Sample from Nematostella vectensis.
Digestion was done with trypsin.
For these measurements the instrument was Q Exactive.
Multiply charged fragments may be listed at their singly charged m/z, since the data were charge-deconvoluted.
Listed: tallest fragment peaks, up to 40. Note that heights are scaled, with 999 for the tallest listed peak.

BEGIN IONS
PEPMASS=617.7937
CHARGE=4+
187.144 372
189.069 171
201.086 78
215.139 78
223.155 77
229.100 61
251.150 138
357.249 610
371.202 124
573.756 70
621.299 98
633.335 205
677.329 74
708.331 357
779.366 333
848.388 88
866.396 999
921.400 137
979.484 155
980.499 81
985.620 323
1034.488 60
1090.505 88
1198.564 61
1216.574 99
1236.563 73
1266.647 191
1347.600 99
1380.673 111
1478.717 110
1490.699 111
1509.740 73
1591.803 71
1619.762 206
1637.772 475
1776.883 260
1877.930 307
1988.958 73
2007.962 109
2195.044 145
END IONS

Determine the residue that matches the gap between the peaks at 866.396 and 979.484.
Between the peaks lies a gap of 113.088, matching leucine or isoleucine (L/I), for which the residue mass is 113.084.

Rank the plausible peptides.
AAMGMETGQIKDQQISASSYHSK (0.99)

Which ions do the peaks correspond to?
189.069: internal-MG
371.202: y3
621.299: y5
708.331: y6
779.366: y7
848.388: y8-H2O
866.396: y8
979.484: y9
1090.505: y10-NH3
1478.717: y13
1591.803: y14
1776.883: y16
1877.930: y17
1988.958: y18-H2O
2195.044: y20

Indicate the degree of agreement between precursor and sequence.
The calculated m/z equals 617.7941; accordingly, the error equals -0.6 ppm.

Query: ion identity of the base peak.
The peak at m/z 866.396 belongs to y8, i.e. the last 8 residues (SASSYHSK), charge 1+.

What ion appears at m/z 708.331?
The peak at m/z 708.331 is the ion y6, which here means the last 6 residues (SSYHSK), charge 1+.